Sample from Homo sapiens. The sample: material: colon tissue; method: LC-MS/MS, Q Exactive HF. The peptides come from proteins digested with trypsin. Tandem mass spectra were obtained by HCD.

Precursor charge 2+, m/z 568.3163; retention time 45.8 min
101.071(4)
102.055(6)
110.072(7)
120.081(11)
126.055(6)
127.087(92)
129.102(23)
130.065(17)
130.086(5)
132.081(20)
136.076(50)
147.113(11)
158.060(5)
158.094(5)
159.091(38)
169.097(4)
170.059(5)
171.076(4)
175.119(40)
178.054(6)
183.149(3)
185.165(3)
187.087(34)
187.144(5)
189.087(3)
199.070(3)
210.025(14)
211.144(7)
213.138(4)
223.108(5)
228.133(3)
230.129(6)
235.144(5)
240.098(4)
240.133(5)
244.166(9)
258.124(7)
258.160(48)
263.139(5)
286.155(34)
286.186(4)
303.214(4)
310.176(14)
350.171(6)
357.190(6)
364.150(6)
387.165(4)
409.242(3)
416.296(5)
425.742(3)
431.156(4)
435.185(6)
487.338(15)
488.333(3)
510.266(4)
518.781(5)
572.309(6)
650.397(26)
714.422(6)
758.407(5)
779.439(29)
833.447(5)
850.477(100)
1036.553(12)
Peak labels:
- 102.055: Imm-E
- 136.076: Imm-Y
- 158.094: y1-NH3
- 159.091: Imm-W
- 175.119: y1
- 230.129: WA-CO internal
- 258.124: WA internal
- 258.160: a2
- 286.155: b2
- 286.186: y2-NH3
- 303.214: y2
- 357.190: b3
- 364.150: AEY internal
- 387.165: WAE internal
- 416.296: y3
- 425.742: y7++
- 435.185: AEYA internal
- 487.338: y4
- 510.266: y8-NH3++
- 518.781: y8++
- 650.397: y5
- 779.439: y6
- 833.447: y7-NH3
- 850.477: y7
- 1036.553: y8
Peptide: VWAEYALKR (secure, 99%)
Mods: none
Precursor error: -0.5 ppm
Cleavages seen: 8 of 8
From protein: Pre-mRNA-processing-splicing factor 8 (PRPF8, Q6P2Q9)
Residues: 1385-1393
Species: Homo sapiens
Measured neutral mass: 1134.618 Da
Order not fixed by the main ion series: none